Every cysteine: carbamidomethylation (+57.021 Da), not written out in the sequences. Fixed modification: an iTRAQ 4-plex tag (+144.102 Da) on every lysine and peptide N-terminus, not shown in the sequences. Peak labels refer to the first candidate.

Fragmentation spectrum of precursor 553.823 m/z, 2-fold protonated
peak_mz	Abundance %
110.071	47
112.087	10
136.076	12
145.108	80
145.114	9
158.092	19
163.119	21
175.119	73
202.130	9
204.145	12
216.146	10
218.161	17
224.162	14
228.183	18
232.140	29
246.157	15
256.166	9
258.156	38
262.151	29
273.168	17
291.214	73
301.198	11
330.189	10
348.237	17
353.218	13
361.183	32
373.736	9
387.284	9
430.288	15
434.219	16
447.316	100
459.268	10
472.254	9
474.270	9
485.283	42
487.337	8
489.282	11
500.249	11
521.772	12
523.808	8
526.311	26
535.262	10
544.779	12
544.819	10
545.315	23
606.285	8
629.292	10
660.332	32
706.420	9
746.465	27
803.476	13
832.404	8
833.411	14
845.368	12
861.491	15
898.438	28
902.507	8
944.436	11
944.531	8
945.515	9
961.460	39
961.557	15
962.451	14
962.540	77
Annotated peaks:
mz,ion
112.09,immonium R-17
145.11,tag ion
158.09,y1-17
175.12,y1
218.16,a1
246.16,b1
361.18,b2
373.74,y5(2+)
430.29,y2-17
447.32,y2
459.27,int ADK
474.27,b3
544.82,parent-18(2+)
660.33,b5
746.47,y5
861.49,y6
Possible sequences:
1. TDLADKR (prob. 99%)
Modifications: only the fixed ones | Elemental formula: C41[13C]6H83N13[15N]2O15

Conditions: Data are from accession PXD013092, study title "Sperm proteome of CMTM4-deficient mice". The sample is from Mus musculus. Experimental condition: material: sperm; itraq mix: Cmtm4 knockout and wild type. The sample was digested using trypsin. The instrument in this experiment was Q Exactive.